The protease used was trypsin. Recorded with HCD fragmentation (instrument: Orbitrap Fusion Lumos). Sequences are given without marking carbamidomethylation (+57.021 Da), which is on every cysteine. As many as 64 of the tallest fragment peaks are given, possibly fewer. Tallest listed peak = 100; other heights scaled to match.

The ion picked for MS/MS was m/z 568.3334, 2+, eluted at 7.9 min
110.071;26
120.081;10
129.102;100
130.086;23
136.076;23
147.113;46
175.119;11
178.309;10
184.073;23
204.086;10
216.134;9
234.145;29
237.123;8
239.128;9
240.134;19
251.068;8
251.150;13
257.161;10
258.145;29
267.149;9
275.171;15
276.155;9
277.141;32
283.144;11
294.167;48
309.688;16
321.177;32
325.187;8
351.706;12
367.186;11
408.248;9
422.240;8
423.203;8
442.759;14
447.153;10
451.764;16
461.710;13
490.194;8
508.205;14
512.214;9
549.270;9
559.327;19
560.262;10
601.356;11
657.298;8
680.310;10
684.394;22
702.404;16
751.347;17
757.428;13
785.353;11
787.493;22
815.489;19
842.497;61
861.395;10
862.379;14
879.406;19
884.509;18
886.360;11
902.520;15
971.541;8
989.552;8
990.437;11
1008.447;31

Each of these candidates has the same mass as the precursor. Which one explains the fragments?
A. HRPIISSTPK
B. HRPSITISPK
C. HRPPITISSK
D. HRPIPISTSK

Answer: C
b and y ions with a match: 4 for A, 4 for B, 13 for C and 8 for D.

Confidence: high, 99%
Identified fragments: 147.113 is y1 +K, 234.145 is y2 +S, 321.177 is y3 +S, 842.497 is y8, 294.167 is b2 +HR, 601.356 is b5 +PPI, 702.404 is b6 +T, 351.706 is b6++, 815.489 is b7 +I, 408.248 is b7++, 902.520 is b8 +S, 451.764 is b8++, 989.552 is b9 +S, 129.102 is y1-H2O, 130.086 is y1-NH3, 216.134 is y2-H2O, 276.155 is b2-H2O, 277.141 is b2-NH3, 684.394 is b6-H2O, 884.509 is b8-H2O, 442.759 is b8-H2O++, 971.541 is b9-H2O, 787.493 is a7, 559.327 is precursor-H2O++, 110.071 is H immonium